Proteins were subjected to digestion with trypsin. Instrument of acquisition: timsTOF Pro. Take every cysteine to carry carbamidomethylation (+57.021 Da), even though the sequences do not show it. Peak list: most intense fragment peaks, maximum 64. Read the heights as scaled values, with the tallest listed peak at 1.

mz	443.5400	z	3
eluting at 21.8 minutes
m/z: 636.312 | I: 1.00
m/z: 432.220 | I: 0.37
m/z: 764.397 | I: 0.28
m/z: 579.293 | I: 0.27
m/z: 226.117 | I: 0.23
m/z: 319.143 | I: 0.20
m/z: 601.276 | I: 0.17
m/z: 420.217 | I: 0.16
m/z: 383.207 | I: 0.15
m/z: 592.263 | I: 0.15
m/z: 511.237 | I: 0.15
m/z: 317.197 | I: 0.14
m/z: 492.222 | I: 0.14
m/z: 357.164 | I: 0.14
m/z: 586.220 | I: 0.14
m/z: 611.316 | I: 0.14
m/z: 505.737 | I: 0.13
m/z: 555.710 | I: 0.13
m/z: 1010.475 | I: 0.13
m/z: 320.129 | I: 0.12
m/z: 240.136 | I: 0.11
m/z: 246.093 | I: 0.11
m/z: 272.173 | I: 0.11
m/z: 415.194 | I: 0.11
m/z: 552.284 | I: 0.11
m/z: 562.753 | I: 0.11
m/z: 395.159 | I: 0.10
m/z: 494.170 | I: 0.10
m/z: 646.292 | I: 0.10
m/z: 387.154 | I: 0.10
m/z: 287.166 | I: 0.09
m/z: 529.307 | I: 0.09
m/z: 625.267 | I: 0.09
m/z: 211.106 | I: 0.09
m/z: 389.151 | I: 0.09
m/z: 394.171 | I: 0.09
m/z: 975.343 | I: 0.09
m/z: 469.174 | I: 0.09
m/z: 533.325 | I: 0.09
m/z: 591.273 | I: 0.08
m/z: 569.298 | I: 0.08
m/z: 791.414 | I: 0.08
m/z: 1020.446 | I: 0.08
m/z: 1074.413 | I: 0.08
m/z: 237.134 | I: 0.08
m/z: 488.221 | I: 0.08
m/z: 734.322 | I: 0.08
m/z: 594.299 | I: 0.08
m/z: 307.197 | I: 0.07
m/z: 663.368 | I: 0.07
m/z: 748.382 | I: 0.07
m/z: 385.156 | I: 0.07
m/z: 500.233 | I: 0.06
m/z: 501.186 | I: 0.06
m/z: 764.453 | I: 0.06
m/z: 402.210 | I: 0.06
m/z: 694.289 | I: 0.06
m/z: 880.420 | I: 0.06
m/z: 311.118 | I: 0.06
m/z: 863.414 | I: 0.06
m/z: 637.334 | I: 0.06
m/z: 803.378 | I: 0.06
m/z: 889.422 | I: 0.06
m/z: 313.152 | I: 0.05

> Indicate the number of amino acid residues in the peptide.
Residue count: 12.

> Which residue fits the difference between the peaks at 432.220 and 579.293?
The match is phenylalanine (F): gap 147.073, residue mass 147.068.

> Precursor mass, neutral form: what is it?
The m/z less the proton mass (1.00728), all multiplied by 3, is 1327.598 Da.

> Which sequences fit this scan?
FGNMDKGFDAAR [firm, 99%]

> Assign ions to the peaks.
y3 (317.197); y4 (432.220); y5 (579.293); y6 (636.312); y7 (764.397); y9 (1010.475); y9^2 (505.737); y10^2 (562.753); y11^2 (591.273); b3 (319.143); y4-NH3 (415.194)

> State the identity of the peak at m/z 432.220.
The peak at m/z 432.220 is y4: the last 4 residues (DAAR), charge 1+.

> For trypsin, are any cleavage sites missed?
Total missed: 1 (after K6).